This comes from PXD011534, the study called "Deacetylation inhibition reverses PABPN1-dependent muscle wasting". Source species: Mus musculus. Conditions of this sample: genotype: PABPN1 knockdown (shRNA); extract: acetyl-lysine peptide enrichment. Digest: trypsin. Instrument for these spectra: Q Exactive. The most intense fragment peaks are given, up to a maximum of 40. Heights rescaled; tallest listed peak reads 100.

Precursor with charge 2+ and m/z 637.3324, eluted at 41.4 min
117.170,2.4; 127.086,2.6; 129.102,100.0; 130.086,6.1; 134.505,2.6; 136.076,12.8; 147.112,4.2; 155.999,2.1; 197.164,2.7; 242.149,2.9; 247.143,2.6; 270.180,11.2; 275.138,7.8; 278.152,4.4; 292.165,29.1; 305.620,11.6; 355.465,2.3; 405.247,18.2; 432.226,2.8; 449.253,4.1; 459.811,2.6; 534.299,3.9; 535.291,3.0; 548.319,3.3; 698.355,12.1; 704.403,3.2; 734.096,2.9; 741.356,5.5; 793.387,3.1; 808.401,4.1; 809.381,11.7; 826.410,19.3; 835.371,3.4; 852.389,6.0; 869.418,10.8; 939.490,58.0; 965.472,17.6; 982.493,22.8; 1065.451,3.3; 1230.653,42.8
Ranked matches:
  YKIQYEK[Carbamyl]MK - high
PTMs: carbamylation on K7
Cleavages seen: 6 of 8
Protein's organism: Mus musculus
Observed mass: 1272.650 Da
Peak identities: 147.112 y1, 278.152 y2, 449.253 y3, 741.356 y5, 869.418 y6, 982.493 y7, 292.165 b2, 405.247 b3, 129.102 y1-H2O, 130.086 y1-NH3, 432.226 y3-NH3, 852.389 y6-NH3, 965.472 y7-NH3, 275.138 b2-NH3, 136.076 immonium Y